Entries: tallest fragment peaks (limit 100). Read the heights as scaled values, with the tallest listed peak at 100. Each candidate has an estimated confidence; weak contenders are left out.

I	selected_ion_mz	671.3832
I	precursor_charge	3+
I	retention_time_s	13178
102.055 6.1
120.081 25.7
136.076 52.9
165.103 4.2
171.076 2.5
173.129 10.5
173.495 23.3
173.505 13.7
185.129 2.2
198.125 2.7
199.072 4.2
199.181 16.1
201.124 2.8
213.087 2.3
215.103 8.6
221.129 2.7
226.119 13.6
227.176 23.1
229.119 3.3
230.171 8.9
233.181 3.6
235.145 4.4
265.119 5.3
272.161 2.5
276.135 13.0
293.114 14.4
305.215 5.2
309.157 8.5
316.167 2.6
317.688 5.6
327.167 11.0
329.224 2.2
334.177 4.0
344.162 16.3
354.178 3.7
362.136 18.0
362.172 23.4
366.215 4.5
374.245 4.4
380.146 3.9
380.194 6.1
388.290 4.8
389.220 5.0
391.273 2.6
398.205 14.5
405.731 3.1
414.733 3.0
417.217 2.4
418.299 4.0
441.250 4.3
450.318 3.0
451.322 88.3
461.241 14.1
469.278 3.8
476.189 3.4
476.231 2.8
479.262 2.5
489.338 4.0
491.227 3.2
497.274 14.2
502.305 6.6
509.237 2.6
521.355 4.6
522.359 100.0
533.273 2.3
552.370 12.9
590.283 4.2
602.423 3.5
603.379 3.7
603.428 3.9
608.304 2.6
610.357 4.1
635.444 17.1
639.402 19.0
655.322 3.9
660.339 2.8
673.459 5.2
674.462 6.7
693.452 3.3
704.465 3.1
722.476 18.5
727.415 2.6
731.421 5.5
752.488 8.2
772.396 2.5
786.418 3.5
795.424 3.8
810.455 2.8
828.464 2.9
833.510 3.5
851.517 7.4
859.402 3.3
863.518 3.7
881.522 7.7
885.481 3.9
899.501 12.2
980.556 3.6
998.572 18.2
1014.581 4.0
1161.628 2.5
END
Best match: ILFQPQTAVYESLAK[+304.2071] 0.99
Chemical formula: C88[13C]7H151N19[15N]2O26
Calculated monoisotopic mass: 2011.1315 Da
Bond coverage: 12 of 14
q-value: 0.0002
Precursor neutral mass: 2011.128 Da
Identified fragments:
102.055	E immonium
120.081	F immonium
136.076	Y immonium
173.129	SL-CO internal
185.129	LA internal
198.125	QP-CO internal
199.181	a2
201.124	SL internal
226.119	QP internal
227.176	b2
265.119	YE-CO internal
272.161	TAV internal
276.135	FQ internal
293.114	YE internal
305.215	intact tag
309.157	PQT-H2O internal
327.167	PQT internal
334.177	AVY internal
354.178	QPQ internal
362.136	YES-H2O internal
374.245	b3
380.146	YES internal
389.220	LFQ internal
398.205	PQTA internal
451.322	y1
497.274	PQTAV internal
502.305	b4
522.359	y2
635.444	y3
660.339	PQTAVY internal
704.465	y4-H2O
722.476	y4
727.415	b6
810.455	b7-H2O
828.464	b7
833.510	y5-H2O
851.517	y5
899.501	b8
980.556	b9-H2O
998.572	b9
1014.581	y6
1161.628	b10

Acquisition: The material is from Mus musculus. Protease used: trypsin. Run on Orbitrap Fusion, fragmented with HCD.